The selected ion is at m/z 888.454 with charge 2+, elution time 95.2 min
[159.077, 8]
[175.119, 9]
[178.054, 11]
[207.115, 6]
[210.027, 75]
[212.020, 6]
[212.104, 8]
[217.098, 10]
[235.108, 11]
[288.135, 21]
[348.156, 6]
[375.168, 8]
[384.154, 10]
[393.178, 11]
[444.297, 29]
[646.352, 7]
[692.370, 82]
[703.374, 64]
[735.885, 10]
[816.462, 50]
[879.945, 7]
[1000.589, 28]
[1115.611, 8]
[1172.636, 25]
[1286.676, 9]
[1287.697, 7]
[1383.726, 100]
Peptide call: FSASPNGDIALGSDGVLR, probability 99%
Formula: C76H122N22O27 | Backbone bonds with an ion: 12 of 17 | Neutral mass: 1774.893 Da
Matched peaks:
- y14, 1383.726
- y14²⁺, 692.370
- y7, 703.374
- y8, 816.462
- y4, 444.297
- y10, 1000.589
- y12, 1172.636
- b3-H2O, 288.135
- b2, 235.108
- b4, 393.178
- b2-H2O, 217.098
- internal PNGD, 384.154
- y15²⁺, 735.885
- y13, 1286.676
- y1, 175.119
- internal PN, 212.104
- internal SA, 159.077
- b4-H2O, 375.168
- y11, 1115.611
- y6, 646.352
- precursor-NH3²⁺, 879.945
- a2, 207.115

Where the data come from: Digestion enzyme: trypsin. Instrument | Q Exactive.